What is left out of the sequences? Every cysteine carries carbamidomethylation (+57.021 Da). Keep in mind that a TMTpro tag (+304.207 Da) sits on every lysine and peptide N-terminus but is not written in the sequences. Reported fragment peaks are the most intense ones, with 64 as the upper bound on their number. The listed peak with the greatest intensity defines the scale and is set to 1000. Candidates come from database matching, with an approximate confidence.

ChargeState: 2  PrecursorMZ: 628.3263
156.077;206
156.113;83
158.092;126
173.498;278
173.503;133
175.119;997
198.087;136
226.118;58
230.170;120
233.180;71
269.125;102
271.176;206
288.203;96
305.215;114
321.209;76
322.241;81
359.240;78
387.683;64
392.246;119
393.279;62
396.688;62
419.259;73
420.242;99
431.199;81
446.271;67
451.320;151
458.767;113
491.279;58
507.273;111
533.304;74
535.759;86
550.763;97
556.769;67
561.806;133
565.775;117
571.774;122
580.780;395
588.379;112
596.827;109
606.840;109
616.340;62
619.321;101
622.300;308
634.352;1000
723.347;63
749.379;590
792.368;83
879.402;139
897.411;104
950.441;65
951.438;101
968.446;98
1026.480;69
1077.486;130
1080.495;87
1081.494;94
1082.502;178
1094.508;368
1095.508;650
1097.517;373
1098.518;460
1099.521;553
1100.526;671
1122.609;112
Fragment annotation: 175.119 is y1 | 288.203 is y2 | 359.240 is y3 | 446.271 is y4 | 533.304 is y5 | 634.352 is y6 | 749.379 is y7 | 392.246 is b1 | 507.273 is b2 | 622.300 is b3 | 723.347 is b4 | 897.411 is b6 | 968.446 is b7 | 158.092 is y1-NH3 | 271.176 is y2-NH3 | 616.340 is y6-H2O | 792.368 is b5-H2O | 879.402 is b6-H2O | 950.441 is b7-H2O | 619.321 is precursor-H2O^2 | 305.215 is cleaved tag
Rank 1: SDDTSSALR
ID confidence: 0.99
Runners-up: none
Modified residues: only the fixed ones | Chemical formula: C44[13C]7H87N13[15N]2O21 | Theoretical neutral mass: 1254.6376 Da | Protein match: FAS-associated death domain protein (Fadd, Q8R2E7) | Position in protein: 190-198 | Taxon: Rattus norvegicus | Order not shown by the fragments: none

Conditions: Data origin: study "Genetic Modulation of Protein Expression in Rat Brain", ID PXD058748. The analysed material came from Rattus norvegicus. Sample details: material: whole brain. The proteins underwent trypsin digestion. The instrument was Orbitrap Fusion, and the fragmentation method was HCD.